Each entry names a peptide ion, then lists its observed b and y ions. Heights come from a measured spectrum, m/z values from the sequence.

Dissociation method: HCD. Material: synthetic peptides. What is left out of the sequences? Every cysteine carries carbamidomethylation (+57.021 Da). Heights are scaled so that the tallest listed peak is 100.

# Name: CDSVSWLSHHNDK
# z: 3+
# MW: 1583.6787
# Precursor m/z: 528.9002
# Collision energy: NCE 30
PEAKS
(147.113 : 56) y1
(262.140 : 27) y2
(276.065 : 49) b2
(325.654 : 8) y5++
(363.097 : 28) b3
(369.170 : 8) y6++
(376.183 : 7) y3
(425.712 : 15) y7++
(513.242 : 43) y4
(518.752 : 21) y8++
(562.268 : 100) y9++
(611.802 : 29) y10++
(650.300 : 23) y5
(655.318 : 61) y11++
(712.831 : 35) y12++
(737.333 : 60) y6
(850.417 : 32) y7
(1036.496 : 6) y8
(1123.528 : 16) y9
//

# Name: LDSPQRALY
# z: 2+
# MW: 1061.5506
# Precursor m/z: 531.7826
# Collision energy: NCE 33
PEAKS
(182.081 : 61) y1
(229.118 : 67) b2
(295.165 : 8) y2
(316.150 : 10) b3
(349.185 : 5) b6++
(366.202 : 2) y3
(374.211 : 54) y6++
(384.704 : 8) b7++
(417.727 : 6) y7++
(441.246 : 2) b8++
(522.303 : 15) y4
(650.362 : 21) y5
(697.363 : 9) b6
(747.415 : 94) y6
(768.400 : 30) b7
(834.447 : 100) y7
(881.484 : 21) b8
(949.474 : 50) y8
//

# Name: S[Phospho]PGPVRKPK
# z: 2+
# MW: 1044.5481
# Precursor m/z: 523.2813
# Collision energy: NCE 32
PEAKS
(147.113 : 4) y1
(244.166 : 16) y2
(265.058 : 3) b2
(322.080 : 2) b3
(362.745 : 33) y6++
(372.261 : 2) y3
(391.256 : 32) y7++
(439.782 : 100) y8++
(450.229 : 2) b8++
(528.362 : 3) y4
(627.430 : 1) y5
(724.483 : 40) y6
(781.504 : 8) y7
(802.397 : 3) b7
//

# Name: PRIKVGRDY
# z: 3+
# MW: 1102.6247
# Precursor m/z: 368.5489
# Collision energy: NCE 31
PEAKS
(182.081 : 6) y1
(248.174 : 27) b4++
(254.161 : 54) b2
(297.108 : 5) y2
(297.708 : 22) b5++
(305.153 : 5) y5++
(367.245 : 11) b3
(404.269 : 2) b7++
(453.209 : 2) y3
(461.783 : 5) b8++
(495.340 : 44) b4
(503.793 : 9) y8++
(510.231 : 100) y4
(609.299 : 48) y5
(737.394 : 3) y6
//

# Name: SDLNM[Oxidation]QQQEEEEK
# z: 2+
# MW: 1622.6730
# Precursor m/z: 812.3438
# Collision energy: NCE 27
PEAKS
(147.113 : 33) y1
(203.066 : 20) b2
(276.155 : 48) y2
(316.150 : 29) b3
(405.198 : 45) y3
(430.193 : 33) b4
(524.233 : 1) y8++
(534.241 : 63) y4
(577.229 : 48) b5
(597.751 : 29) y9++
(654.772 : 100) y10++
(663.283 : 72) y5
(705.287 : 21) b6
(711.314 : 65) y11++
(768.828 : 5) y12++
(791.342 : 85) y6
(833.346 : 22) b7
(919.400 : 76) y7
(961.404 : 13) b8
(1047.459 : 90) y8
(1090.447 : 12) b9
(1194.494 : 67) y9
(1219.490 : 10) b10
(1308.537 : 41) y10
(1348.532 : 7) b11
(1421.621 : 2) y11
(1477.575 : 6) b12
//

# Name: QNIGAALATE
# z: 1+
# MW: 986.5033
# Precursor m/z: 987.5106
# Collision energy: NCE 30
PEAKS
(148.060 : 11) y1
(243.109 : 100) b2
(249.108 : 26) y2
(320.145 : 11) y3
(356.193 : 89) b3
(413.214 : 24) b4
(484.251 : 45) b5
(555.289 : 79) b6
(668.373 : 42) b7
(739.410 : 29) b8
//

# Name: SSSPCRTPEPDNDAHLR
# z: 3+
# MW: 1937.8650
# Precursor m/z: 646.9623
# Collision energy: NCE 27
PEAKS
(175.071 : 12) b2
(175.119 : 5) y1
(248.653 : 3) y4++
(262.103 : 4) b3
(288.203 : 4) y2
(306.167 : 1) y5++
(363.188 : 7) y6++
(388.671 : 2) b7++
(425.262 : 4) y3
(437.198 : 3) b8++
(469.228 : 71) y8++
(496.299 : 12) y4
(501.719 : 11) b9++
(582.276 : 6) y10++
(611.326 : 4) y5
(632.799 : 3) y11++
(675.288 : 2) b6
(710.850 : 5) y12++
(725.369 : 14) y6
(776.336 : 7) b7
(790.865 : 10) y13++
(826.342 : 1) b15++
(839.392 : 100) y14++
(840.396 : 55) y7
(882.908 : 35) y15++
(926.424 : 1) y16++
(937.449 : 38) y8
(1002.431 : 28) b9
(1066.491 : 3) y9
(1163.544 : 2) y10
(1214.511 : 2) b11
//

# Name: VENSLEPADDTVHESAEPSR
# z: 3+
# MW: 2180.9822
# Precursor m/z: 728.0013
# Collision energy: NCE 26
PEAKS
(229.118 : 14) b2
(343.161 : 6) b3
(359.204 : 7) y3
(430.193 : 5) b4
(456.712 : 2) y8++
(543.277 : 4) b5
(614.284 : 3) y11++
(646.315 : 6) y6
(671.797 : 2) y12++
(672.320 : 5) b6
(707.316 : 3) y13++
(755.842 : 100) y14++
(775.358 : 4) y7
(812.360 : 6) b15++
(820.363 : 29) y15++
(876.905 : 13) y16++
(912.417 : 7) y8
(920.421 : 9) y17++
(977.443 : 14) y18++
(1011.485 : 1) y9
(1041.964 : 2) y19++
(1112.533 : 1) y10
(1510.677 : 4) y14
//